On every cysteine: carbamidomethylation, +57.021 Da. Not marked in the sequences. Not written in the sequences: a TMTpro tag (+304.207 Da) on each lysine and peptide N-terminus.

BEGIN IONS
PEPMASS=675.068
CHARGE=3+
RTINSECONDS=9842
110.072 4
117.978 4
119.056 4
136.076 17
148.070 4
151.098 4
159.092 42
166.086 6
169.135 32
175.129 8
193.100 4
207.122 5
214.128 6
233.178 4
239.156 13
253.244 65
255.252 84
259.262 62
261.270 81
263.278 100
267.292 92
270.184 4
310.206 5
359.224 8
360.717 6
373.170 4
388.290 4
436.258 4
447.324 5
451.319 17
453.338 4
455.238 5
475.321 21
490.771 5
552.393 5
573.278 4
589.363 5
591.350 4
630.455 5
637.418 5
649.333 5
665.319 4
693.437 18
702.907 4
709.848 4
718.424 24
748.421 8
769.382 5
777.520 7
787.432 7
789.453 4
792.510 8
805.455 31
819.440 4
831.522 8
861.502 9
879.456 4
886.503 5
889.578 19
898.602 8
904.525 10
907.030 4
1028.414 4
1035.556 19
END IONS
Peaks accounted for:
m/z 451.319: y1 +K
m/z 693.437: y3 +LE
m/z 792.510: y4 +V
m/z 889.578: y5 +P
m/z 475.321: b2 +GL
m/z 718.424: b4 +WG
m/z 805.455: b5 +S
m/z 904.525: b6 +V
m/z 1035.556: b7 +M
m/z 787.432: b5-H2O
m/z 886.503: b6-H2O
m/z 447.324: a2
m/z 159.092: W immonium
Best hit: GLWGSVMVPVLEK
Confidence in the match: 99%
Mods: only the fixed ones
Formula: C82[13C]14H157N17[15N]4O23S
Cleavages seen: 9 of 12
Species: Cricetulus griseus
Observed mass: 2022.182 Da
Residues whose order the peaks leave open: G1-L2, W3-G4, L11-E12

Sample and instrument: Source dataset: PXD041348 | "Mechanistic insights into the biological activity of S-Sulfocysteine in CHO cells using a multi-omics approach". The biological source of the sample is Cricetulus griseus. Sample details: run type: fraction series; strain: CHO-K1 GS; material: cells; extract: tryptic peptides, high pH reversed-phase fraction; fraction: fraction 4. Proteins were subjected to digestion with trypsin. MS instrument: timsTOF Pro.